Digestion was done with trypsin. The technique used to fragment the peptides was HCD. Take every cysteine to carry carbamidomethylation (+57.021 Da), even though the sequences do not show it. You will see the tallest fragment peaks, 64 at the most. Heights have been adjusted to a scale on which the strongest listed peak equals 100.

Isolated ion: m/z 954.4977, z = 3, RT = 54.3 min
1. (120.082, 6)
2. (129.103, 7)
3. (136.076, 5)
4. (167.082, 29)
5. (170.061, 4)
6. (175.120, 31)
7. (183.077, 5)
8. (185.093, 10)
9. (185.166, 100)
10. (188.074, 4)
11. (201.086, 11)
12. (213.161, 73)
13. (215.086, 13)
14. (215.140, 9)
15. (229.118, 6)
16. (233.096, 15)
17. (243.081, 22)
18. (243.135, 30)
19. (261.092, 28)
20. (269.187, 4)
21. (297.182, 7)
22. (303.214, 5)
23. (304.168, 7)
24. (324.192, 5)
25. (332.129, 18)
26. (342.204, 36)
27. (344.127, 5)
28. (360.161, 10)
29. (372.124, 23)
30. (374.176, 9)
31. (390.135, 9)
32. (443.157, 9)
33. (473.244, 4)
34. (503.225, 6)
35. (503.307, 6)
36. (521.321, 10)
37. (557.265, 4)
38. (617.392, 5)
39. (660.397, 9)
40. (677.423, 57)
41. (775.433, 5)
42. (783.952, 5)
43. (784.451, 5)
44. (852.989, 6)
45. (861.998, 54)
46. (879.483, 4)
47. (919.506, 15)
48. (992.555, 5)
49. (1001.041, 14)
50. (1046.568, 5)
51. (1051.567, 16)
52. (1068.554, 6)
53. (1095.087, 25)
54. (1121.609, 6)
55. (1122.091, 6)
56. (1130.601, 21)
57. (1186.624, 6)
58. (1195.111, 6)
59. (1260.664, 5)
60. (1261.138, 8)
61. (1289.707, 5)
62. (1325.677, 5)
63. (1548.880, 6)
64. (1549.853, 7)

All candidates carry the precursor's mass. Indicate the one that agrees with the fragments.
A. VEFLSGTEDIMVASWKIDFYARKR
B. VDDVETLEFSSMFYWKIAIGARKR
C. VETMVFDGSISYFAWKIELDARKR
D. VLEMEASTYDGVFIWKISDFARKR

Answer: D

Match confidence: 99%
Annotated peaks:
  120.082 imm(F)
  136.076 imm(Y)
  175.120 y_1
  183.077 internal EA-H2O
  185.166 a_2
  201.086 internal EA
  213.161 b_2
  215.140 internal LE-CO
  233.096 internal EM-CO
  243.081 internal EM-H2O
  243.135 internal LE
  261.092 internal EM
  303.214 y_2
  304.168 internal GVF
  324.192 b_3-H2O
  332.129 internal MEA
  342.204 b_3
  372.124 internal EME-H2O
  374.176 internal LEM
  390.135 internal EME
  473.244 b_4
  503.307 internal FARK
  660.397 y_5-NH3
  677.423 y_5
  783.952 y_12++
  784.451 y_12++ M+1
  852.989 y_14-H2O++
  861.998 y_14++
  879.483 y_7
  919.506 y_15++
  1001.041 y_16++
  1051.567 y_17++
  1095.087 y_18++
  1122.091 y_19-NH3++
  1130.601 y_19++
  1289.707 y_10-NH3
  1548.880 y_12-H2O